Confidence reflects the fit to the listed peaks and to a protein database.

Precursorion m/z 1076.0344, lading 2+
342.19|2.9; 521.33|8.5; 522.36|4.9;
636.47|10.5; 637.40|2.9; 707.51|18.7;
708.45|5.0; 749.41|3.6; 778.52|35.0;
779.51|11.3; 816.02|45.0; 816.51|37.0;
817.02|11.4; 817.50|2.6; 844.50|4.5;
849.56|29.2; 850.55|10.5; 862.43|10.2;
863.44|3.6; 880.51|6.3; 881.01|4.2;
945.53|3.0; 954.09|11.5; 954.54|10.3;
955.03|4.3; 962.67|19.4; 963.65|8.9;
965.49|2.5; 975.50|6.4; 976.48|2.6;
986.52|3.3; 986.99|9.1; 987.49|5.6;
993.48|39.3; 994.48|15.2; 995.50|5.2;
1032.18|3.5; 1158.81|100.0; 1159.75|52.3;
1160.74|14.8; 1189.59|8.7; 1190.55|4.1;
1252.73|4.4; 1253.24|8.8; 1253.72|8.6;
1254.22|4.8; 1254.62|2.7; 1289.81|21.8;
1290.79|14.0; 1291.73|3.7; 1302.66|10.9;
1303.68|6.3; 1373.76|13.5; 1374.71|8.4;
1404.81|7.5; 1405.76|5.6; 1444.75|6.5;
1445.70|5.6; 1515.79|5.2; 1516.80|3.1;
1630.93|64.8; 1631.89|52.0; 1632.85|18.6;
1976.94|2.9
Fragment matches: {"y4": 522.36, "y5 +N": 636.47, "y6 +A": 707.51, "y7 +A": 778.52, "y8 +A": 849.56, "y9 +L": 962.67, "y11 +PV": 1158.81, "y12 +M": 1289.81, "y13 +D": 1404.81, "y15 +PE": 1630.93, "y15²⁺": 816.02, "y16²⁺ +E": 880.51, "y17²⁺ +F": 954.09, "b4": 521.33, "b7 +PED": 862.43, "b8 +M": 993.48, "b10 +PV": 1189.59, "b11 +L": 1302.66, "b12 +A": 1373.76, "b13 +A": 1444.75, "b14 +A": 1515.79, "b18": 1976.94, "b7-H2O": 844.50, "b8-H2O": 975.50, "a8": 965.49, "y5 iso1": 637.40, "y6 iso1": 708.45, "y7 iso1": 779.51, "y8 iso1": 850.55, "b7 iso1": 863.44, "y9 iso1": 963.65, "b8 iso1": 994.48, "y11 iso1": 1159.75, "b10 iso1": 1190.55, "y12 iso1": 1290.79, "b11 iso1": 1303.68, "b12 iso1": 1374.71, "y13 iso1": 1405.76, "b13 iso1": 1445.70, "y15 iso1": 1631.89}
First choice: LMFEPEDMPVLAAANYLAR - 99%
Elemental formula: C97H151N23O28S2 | Bond coverage: 13 of 18 | Protein's organism: Bifidobacterium longum | Measured neutral mass: 2150.054 Da

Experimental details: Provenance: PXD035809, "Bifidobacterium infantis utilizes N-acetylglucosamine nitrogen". The study covers Bifidobacterium longum subsp. infantis and Bifidobacterium longum subsp. infantis ATCC 15697 = JCM 1222 = DSM 20088. Enzymatic digestion was performed using trypsin. The instrument was Orbitrap Fusion. Fragment m/z values are accurate only to about 0.5.